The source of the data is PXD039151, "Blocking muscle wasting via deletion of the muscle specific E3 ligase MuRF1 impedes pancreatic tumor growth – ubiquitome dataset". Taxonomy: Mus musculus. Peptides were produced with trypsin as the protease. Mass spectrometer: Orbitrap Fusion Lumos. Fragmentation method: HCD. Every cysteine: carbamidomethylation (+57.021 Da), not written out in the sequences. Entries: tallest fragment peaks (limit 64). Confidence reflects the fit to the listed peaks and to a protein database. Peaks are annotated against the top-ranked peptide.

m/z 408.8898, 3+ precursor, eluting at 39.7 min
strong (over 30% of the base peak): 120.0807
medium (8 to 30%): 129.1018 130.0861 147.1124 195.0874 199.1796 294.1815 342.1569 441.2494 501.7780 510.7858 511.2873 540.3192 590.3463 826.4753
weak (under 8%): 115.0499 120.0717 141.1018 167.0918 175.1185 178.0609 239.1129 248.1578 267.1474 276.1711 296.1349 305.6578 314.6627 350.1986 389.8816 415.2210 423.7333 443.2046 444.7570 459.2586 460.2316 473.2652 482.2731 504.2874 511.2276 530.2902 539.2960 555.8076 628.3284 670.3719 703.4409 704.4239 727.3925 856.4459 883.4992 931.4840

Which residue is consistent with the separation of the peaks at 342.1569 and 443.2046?
Measured gap 101.0477 versus residue mass 101.0477: a match to threonine (T).

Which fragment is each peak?
* 147.1124 = y1 +K
* 294.1815 = y2 +F
* 441.2494 = y3 +F
* 540.3192 = y4 +V
* 883.4992 = y6 +TK(gg)
* 510.7858 = y7(2+) +H
* 539.2960 = y8(2+) +G
* 342.1569 = b3 +FGH
* 443.2046 = b4 +T
* 931.4840 = b7 +K(gg)VF
* 129.1018 = y1-H2O
* 130.0861 = y1-NH3
* 276.1711 = y2-H2O
* 501.7780 = y7-H2O(2+)
* 530.2902 = y8-H2O(2+)
* 167.0918 = internal GH-CO
* 195.0874 = internal GH
* 239.1129 = internal HT
* 296.1349 = internal GHT
* 120.0807 = F immonium
* 511.2873 = y7(2+) isotope

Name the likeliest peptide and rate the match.
FGHTK(gg)VFFK
Match probability: 99%

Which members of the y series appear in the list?
y1, y2, y3, y4, y6, y7 and y8.

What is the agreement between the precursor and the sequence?
The theoretical value, m/z 408.8890, yields a relative error of +2.0 ppm.